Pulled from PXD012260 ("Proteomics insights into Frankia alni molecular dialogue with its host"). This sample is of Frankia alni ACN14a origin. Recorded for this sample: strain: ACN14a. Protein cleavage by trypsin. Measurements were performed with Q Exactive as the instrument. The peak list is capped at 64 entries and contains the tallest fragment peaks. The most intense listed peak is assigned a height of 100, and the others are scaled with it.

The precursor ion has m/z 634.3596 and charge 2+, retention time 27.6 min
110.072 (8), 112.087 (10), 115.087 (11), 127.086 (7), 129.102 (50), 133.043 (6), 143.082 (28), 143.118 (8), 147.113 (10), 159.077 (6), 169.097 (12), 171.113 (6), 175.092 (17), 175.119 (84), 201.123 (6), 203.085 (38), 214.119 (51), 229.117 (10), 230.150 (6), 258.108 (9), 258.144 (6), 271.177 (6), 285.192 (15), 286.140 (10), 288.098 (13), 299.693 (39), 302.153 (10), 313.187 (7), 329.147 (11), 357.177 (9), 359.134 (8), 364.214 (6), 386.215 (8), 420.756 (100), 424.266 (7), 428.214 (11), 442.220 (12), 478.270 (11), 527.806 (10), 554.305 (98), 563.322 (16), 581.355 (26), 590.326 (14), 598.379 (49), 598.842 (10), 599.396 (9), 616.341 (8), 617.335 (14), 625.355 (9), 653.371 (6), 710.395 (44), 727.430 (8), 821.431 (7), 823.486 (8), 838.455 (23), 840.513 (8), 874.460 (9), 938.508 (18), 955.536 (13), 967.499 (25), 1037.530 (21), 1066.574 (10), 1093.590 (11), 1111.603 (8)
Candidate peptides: {"AAAVDLEPAVRR": 0.99}
Mods: none; Chemical formula: C54H94N18O17; Mass error: +0.2 ppm; Intensity explained: 54%; Bond coverage: 8 of 11; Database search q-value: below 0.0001; Protein's organism: Frankia alni; Observed mass: 1266.705 Da; Residues whose order the peaks leave open: P8-R11
Peak assignments:
175.119	y1
598.379	y5
364.214	y6 2+
840.513	y7
420.756	y7 2+
955.536	y8
478.270	y8 2+
527.806	y9 2+
563.322	y10 2+
598.842	y11 2+
143.082	b2
214.119	b3
313.187	b4
428.214	b5
581.355	y5-NH3
710.395	y6-NH3
823.486	y7-NH3
938.508	y8-NH3
590.326	y11-NH3 2+
115.087	a2
285.192	a4
625.355	prec-H2O 2+
143.118	int AV-CO
169.097	int PA
171.113	int AV
201.123	int DL-CO
229.117	int DL
286.140	int AVD
357.177	int AAVD
424.266	int PAVR
112.087	immonium R-NH3
Probable co-eluting peptide: AMVEQGVPAGPGR (2+, m/z 634.82): b2 203.085, b3 302.153, y4 386.215, y6 554.305, y7 653.371, y9 838.455, y10 967.499